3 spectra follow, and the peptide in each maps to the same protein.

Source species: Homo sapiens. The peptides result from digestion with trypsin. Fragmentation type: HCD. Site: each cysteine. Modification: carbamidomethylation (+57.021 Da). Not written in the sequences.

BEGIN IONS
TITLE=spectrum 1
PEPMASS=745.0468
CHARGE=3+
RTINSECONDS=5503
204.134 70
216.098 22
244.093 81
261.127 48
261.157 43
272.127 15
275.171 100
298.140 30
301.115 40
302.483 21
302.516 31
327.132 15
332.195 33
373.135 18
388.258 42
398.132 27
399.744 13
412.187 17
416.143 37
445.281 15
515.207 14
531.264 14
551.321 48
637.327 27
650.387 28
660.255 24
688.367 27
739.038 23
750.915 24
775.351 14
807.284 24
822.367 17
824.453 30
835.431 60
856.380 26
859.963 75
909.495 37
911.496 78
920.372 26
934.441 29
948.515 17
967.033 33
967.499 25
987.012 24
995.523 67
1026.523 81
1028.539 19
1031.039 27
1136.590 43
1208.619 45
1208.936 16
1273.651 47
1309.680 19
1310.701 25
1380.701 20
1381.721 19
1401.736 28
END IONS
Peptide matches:
1. DGAGDVAFVKHSTIFENLANK, probability 99%
Matched peaks: 244.093 [b3], 859.963 [y15²⁺], 995.523 [y18²⁺], 835.431 [y7], 1273.651 [y11], 1136.590 [y10], 261.157 [y2], 301.115 [b4], 909.495 [y16²⁺], 416.143 [b5], 332.195 [y3], 824.453 [y14²⁺], 1401.736 [y12], 1031.039 [y19²⁺], 688.367 [y6], 637.327 [y11²⁺], 398.132 [b5-H2O], 750.915 [y13²⁺], 987.012 [y18-NH3²⁺], 739.038 [prec-H2O³⁺], 216.098 [a3], 1380.701 [b14-H2O], 948.515 [y8], 445.281 [y4], 272.127 [internal GDV], 515.207 [b6]

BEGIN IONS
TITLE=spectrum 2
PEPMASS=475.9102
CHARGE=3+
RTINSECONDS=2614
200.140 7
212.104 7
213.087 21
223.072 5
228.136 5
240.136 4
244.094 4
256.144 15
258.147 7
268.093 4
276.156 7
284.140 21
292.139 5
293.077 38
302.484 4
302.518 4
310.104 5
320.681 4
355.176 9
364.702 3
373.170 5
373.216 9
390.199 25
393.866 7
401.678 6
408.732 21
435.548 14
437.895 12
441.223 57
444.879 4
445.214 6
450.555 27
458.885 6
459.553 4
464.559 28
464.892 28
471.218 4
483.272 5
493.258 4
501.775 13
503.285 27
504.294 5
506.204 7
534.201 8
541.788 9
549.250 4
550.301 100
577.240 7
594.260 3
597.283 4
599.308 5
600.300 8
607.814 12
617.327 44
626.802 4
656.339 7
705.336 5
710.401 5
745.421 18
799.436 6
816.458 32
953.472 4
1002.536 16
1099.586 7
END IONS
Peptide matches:
1. NPDPWAKNLNEK, probability 99%
Matched peaks: 550.301 [y9²⁺], 617.327 [y5], 816.458 [y7], 503.285 [y4], 390.199 [y3], 284.140 [internal PW], 408.732 [y7²⁺], 213.087 [internal PD], 745.421 [y6], 1002.536 [y8], 256.144 [internal PW-CO], 501.775 [y8²⁺], 437.895 [y11³⁺], 607.814 [y10²⁺], 373.216 [y6²⁺], 541.788 [y9-NH3²⁺], 355.176 [internal PWA], 600.300 [y5-NH3], 200.140 [internal AK], 276.156 [y2], 258.147 [y2-H2O], 1099.586 [y9], 656.339 [y11²⁺], 212.104 [b2], 799.436 [y7-NH3], 483.272 [internal PWAK], 228.136 [internal NL], 373.170 [y3-NH3], 710.401 [internal PWAKNL], 310.104 [b3-NH3], 244.094 [internal NE], 471.218 [internal NLNE], 493.258 [y8-NH3²⁺], 364.702 [y6-NH3²⁺]

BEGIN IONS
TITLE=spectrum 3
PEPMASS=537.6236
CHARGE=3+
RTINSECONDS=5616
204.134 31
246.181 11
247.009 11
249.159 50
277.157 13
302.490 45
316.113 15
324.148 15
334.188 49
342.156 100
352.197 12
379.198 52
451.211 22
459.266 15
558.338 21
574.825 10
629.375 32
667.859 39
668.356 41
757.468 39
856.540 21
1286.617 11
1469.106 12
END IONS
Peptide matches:
1. YLGEEYVKAVGNLR, probability 99%
Matched peaks: 249.159 [a2], 668.356 [y12²⁺ iso1], 757.468 [y7], 667.859 [y12²⁺], 629.375 [y6], 856.540 [y8], 558.338 [y5], 316.113 [internal GEE], 459.266 [y4], 277.157 [b2], 574.825 [y10²⁺]

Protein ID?
Serotransferrin (TF, P02787).

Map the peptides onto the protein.
DGAGDVAFVKHSTIFENLANK (216-236), NPDPWAKNLNEK (565-576), YLGEEYVKAVGNLR (669-682).

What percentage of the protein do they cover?
47/698 residues (7%).